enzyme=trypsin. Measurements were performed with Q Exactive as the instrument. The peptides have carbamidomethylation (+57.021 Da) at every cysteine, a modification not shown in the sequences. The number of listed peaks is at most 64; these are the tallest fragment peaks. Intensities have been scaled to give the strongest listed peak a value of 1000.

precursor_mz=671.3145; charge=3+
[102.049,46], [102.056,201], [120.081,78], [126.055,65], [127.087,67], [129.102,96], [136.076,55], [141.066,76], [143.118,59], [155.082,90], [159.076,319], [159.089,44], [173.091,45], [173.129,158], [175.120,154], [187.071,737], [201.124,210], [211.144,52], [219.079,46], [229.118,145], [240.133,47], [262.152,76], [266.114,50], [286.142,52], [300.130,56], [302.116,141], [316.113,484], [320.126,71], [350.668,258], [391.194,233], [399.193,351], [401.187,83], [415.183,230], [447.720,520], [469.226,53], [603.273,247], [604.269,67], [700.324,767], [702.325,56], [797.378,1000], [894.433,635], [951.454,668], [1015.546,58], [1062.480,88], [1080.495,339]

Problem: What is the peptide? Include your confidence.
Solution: GEEVVSMTVEGPPPPDESR (high, 99%)

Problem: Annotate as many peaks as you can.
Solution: 797.38 (y7+), 700.32 (y6+), 187.07 (b2+), 951.45 (y9+), 894.43 (y8+), 447.72 (y8++), 316.11 (b3+), 399.19 (y7++), 1080.50 (y10+), 159.08 (a2+), 350.67 (y6++), 603.27 (y5+), 391.19 (y3+), 415.18 (b4+), 201.12 (int(TV)), 102.06 (imm. E), 173.13 (int(TV-CO)), 175.12 (y1+), 229.12 (int(EV)), 302.12 (int(SMT-H2O)), 155.08 (int(GP)), 1062.48 (y10-H2O+), 262.15 (y2+), 320.13 (int(SMT)), 127.09 (int(GP-CO)), 286.14 (int(VEG)), 219.08 (int(SM))

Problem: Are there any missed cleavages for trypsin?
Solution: Count: 0.